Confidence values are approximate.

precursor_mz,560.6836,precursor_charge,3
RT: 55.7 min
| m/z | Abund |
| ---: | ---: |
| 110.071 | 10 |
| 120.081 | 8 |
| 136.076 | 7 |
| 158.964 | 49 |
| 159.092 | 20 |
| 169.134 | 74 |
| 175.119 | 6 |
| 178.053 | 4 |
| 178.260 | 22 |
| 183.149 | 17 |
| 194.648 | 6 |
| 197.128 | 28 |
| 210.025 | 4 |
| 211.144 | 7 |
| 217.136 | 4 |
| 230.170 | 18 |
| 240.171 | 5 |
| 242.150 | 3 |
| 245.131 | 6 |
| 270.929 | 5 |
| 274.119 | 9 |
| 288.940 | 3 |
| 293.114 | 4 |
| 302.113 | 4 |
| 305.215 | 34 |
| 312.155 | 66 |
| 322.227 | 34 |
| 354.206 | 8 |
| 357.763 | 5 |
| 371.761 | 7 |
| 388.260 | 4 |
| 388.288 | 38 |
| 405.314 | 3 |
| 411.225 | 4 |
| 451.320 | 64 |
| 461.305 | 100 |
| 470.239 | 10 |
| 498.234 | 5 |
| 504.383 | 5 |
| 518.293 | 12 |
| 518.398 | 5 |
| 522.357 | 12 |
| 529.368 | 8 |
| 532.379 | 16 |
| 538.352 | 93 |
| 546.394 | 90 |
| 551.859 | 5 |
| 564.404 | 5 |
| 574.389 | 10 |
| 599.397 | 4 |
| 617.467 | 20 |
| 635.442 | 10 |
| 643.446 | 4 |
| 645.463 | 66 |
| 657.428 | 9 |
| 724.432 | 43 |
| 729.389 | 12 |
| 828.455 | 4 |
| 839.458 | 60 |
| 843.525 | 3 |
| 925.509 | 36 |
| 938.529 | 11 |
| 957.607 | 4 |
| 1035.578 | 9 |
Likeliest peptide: IK[+304.2071]VPVDWSK[+304.2071]
Confidence: 99%
Modified residues: a TMTpro tag on K2 and a TMTpro tag on K9
Elemental formula: C67[13C]14H132N14[15N]4O19
Theoretical neutral mass: 1679.0267 Da
Precursor error: +1.3 ppm
Explained intensity: 60%
Backbone bonds with an ion: 7 of 8
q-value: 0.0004
Stretches of unproven order: I1-K2
Fragment matches: y1 = 451.320, y2 = 538.352, y3 = 724.432, y4 = 839.458, y5 = 938.529, y6 = 1035.578, y6^2+ = 518.293, b2 = 546.394, b3 = 645.463, b4^2+ = 371.761, y3-NH3^2+ = 354.206, y4-H2O^2+ = 411.225, b2-NH3 = 529.368, a2 = 518.398, a3 = 617.467, int VP-CO = 169.134, int VP = 197.128, int WS = 274.119, int DW = 302.113, int PVD = 312.155, int PVDW = 498.234, int K[+304.2071]V-CO = 504.383, int K[+304.2071]V = 532.379, imm(W) = 159.092, intact tag = 305.215

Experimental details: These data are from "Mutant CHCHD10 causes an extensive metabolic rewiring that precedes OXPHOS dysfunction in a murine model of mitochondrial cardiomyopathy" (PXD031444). Species of origin: Mus musculus. Heart tissue was minced, homogenized and lysed in 9 M urea, 50 mM Tris pH 8 with phosphatase and protease inhibitors. LC-MS/MS was run on an Orbitrap Fusion Lumos. Experimental condition: material: heart. The digest was prepared with trypsin. Instrument: Orbitrap Fusion Lumos; fragmentation: HCD.